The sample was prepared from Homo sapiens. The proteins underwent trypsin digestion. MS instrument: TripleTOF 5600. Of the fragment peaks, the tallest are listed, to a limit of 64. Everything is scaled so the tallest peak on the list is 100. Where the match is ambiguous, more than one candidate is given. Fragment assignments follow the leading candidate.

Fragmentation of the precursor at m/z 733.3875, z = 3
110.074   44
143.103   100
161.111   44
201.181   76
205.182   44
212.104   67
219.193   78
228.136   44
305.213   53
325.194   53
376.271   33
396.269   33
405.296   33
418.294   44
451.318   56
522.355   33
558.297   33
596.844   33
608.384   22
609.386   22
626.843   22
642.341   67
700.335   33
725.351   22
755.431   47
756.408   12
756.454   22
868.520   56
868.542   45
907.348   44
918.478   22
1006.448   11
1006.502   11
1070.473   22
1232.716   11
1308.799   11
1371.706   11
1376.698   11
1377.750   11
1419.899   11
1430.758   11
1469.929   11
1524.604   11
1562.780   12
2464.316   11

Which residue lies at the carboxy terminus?
That is lysine (K).

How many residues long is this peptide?
Length: 14 residues.

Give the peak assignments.
110.074 [imm(H)] | 305.213 [cleaved tag] | 451.318 [y1] | 522.355 [y2] | 609.386 [y3] | 755.431 [b4] | 868.520 [b5] | 1006.448 [y6]

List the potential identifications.
[iTRAQ8plex]-AHEILPNLVC[Methylthio]C[Methylthio]SAK[iTRAQ8plex]
Confidence: 0.99

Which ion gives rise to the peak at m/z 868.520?
m/z 868.520, ion b5, the first 5 residues (AHEIL), charge 1+.

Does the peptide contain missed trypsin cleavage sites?
No.